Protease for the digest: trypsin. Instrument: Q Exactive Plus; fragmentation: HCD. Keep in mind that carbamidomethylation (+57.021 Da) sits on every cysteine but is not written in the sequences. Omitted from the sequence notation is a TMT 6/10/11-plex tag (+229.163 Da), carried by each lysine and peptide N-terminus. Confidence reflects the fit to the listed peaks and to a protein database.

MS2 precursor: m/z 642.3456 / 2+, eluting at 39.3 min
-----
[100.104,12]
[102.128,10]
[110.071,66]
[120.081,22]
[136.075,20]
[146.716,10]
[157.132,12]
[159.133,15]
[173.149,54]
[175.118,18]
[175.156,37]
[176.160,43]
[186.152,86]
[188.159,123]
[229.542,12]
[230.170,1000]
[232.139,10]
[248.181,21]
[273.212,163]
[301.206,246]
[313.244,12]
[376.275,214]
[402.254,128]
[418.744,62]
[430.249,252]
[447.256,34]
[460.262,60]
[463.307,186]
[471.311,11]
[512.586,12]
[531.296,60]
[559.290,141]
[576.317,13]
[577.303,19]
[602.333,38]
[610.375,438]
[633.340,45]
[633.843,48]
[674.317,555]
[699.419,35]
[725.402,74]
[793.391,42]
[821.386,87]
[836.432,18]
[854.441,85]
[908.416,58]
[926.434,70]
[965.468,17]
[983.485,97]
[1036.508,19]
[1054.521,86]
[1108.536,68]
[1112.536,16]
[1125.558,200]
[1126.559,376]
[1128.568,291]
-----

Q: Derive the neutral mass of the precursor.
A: A neutral mass of 1282.677 Da follows from (m/z − 1.00728) × 2.

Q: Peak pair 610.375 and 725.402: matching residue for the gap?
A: Difference 115.027, in line with aspartate (D) (residue mass 115.027).

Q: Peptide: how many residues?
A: The peptide has 7 residues.

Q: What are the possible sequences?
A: AEEDFSK [confident]

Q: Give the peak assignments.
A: 120.081 imm F, 230.170 tag ion, 273.212 a1, 301.206 b1, 376.275 y1, 402.254 a2, 430.249 b2, 463.307 y2, 531.296 a3, 559.290 b3, 610.375 y3, 633.340 precursor-H2O²⁺, 633.843 precursor-H2O²⁺ isotope, 674.317 b4, 725.402 y4, 793.391 a5, 821.386 b5, 836.432 y5-H2O, 854.441 y5, 908.416 b6, 965.468 y6-H2O, 983.485 y6